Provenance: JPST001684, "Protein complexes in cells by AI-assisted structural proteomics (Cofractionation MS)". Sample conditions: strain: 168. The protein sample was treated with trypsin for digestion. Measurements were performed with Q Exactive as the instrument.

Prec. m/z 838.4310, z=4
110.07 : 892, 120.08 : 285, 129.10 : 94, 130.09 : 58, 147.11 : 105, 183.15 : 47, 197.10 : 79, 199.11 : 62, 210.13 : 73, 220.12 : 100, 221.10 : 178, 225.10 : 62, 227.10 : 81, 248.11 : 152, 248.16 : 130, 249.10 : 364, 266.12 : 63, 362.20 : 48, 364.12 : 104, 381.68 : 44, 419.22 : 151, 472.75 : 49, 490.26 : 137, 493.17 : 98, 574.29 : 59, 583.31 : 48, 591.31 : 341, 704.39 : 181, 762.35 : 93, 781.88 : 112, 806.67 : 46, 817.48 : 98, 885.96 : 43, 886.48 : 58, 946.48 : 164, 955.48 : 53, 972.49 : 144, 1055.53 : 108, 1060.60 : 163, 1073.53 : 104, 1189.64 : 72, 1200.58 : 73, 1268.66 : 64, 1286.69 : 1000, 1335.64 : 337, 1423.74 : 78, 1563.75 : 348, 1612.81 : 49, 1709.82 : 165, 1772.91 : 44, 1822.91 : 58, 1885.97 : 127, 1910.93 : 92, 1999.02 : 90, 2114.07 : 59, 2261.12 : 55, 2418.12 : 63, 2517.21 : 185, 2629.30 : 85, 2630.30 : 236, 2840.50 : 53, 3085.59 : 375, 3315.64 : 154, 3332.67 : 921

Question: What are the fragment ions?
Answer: [(147.11, "y1"), (248.16, "y2"), (362.20, "y3"), (419.22, "y4"), (490.26, "y5"), (591.31, "y6"), (704.39, "y7"), (817.48, "y8"), (1060.60, "y11"), (1189.64, "y12"), (1286.69, "y13"), (1423.74, "y14"), (885.96, "y17++"), (1885.97, "y18"), (1999.02, "y19"), (2114.07, "y20"), (2261.12, "y21"), (3085.59, "y28"), (266.12, "b2"), (129.10, "y1-H2O"), (130.09, "y1-NH3"), (574.29, "y6-NH3"), (248.11, "b2-H2O"), (249.10, "b2-NH3"), (364.12, "b3-NH3"), (493.17, "b4-NH3"), (762.35, "b6-NH3"), (381.68, "b6-NH3++"), (972.49, "b8-NH3"), (1073.53, "b9-NH3"), (1335.64, "b11-NH3"), (1563.75, "b13-NH3"), (781.88, "b13-H2O++"), (1709.82, "b14-H2O"), (1822.91, "b15-H2O"), (1910.93, "b16-NH3"), (955.48, "b16-H2O++"), (2418.12, "b21-NH3"), (2517.21, "b22-NH3"), (2629.30, "b23-H2O"), (2630.30, "b23-NH3"), (197.10, "int(SH-CO)"), (199.11, "int(PE-CO)"), (225.10, "int(SH)"), (227.10, "int(PE)"), (583.31, "int(PEGSVL)"), (110.07, "immonium H"), (120.08, "immonium F")]

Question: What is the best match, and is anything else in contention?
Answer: QHDELRPITFDLDFISHPEGSVLITAGNTK
Estimated confidence: firm, 99%

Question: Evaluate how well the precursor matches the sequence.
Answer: Calculated m/z: 838.4308; error: +0.2 ppm.

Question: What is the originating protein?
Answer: Ribonuclease PH (rph, P28619), residues 7 to 36.

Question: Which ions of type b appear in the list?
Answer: b2.

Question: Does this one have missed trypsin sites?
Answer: Zero.